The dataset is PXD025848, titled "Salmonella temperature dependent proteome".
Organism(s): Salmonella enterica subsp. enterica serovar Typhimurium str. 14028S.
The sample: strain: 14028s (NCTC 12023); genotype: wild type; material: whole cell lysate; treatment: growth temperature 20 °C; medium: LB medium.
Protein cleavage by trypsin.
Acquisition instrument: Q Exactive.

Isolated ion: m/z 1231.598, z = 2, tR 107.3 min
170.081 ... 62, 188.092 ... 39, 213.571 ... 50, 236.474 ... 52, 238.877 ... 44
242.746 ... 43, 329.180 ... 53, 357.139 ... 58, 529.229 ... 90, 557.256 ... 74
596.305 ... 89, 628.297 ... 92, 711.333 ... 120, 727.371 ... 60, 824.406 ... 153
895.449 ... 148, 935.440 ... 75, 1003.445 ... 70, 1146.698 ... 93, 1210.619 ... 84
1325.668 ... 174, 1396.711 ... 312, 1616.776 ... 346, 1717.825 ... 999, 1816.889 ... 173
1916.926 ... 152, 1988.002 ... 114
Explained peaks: 596.305: y5, 711.333: y6, 824.406: y7, 895.449: y8, 1210.619: y11, 1325.668: y12, 1396.711: y13, 1616.776: y15, 1717.825: y16, 1816.889: y17, 628.297: b7-H2O, 727.371: b8-H2O
Plausible peptides:
* VSDTAATVTGYADTTIALDNSTFK, highly likely
Backbone bonds with an ion: 10 of 23
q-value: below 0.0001
Precursor neutral mass: 2461.181 Da